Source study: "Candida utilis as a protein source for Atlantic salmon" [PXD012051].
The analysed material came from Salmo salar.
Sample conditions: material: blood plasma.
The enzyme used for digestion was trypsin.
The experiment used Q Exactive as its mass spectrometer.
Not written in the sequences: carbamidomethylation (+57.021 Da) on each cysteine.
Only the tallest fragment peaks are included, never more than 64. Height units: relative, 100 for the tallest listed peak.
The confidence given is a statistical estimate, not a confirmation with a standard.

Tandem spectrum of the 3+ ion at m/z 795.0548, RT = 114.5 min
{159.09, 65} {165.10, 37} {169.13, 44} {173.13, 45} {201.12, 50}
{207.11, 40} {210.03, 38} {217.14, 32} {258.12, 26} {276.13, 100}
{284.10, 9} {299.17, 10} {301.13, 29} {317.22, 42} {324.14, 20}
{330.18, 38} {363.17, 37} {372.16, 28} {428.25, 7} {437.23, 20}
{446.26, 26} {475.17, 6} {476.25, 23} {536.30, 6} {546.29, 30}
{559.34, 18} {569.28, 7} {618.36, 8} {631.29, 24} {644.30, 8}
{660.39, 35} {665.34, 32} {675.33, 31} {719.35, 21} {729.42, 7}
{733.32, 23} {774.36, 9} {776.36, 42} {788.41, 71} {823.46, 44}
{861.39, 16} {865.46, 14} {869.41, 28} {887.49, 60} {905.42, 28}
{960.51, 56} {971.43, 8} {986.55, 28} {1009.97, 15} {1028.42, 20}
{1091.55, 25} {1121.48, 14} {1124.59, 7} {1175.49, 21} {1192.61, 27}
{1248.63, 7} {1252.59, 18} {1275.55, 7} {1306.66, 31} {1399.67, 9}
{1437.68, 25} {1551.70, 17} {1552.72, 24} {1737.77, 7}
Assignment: LSFQVAWNMNTMHYTIEGLK
How sure: 99%
PTMs: none | Calculated monoisotopic mass: 2382.1501 Da | Precursor error: -3.1 ppm | Intensity explained: 53% | Backbone bonds with an ion: 14 of 19 | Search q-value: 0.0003 | Organism: Salmo salar | Residues whose order the peaks leave open: L1-S2, F3-Q4, V5-A6, G18-K20
Peaks accounted for: y_3+ at 317.22 | y_4+ at 446.26 | y_5+ at 559.34 | y_6+ at 660.39 | y_7+ at 823.46 | y_8+ at 960.51 | y_9+ at 1091.55 | y_9++ at 546.29 | y_10+ at 1192.61 | y_11+ at 1306.66 | y_12+ at 1437.68 | y_12++ at 719.35 | y_13++ at 776.36 | y_14++ at 869.41 | b_2+ at 201.12 | b_4+ at 476.25 | y_4-H2O+ at 428.25 | y_17-NH3++ at 1009.97 | b_3-H2O+ at 330.18 | a_2+ at 173.13 | int. AW at 258.12 | int. FQ at 276.13 | int. QVA at 299.17 | int. WN at 301.13 | int. SFQ at 363.17 | immonium W at 159.09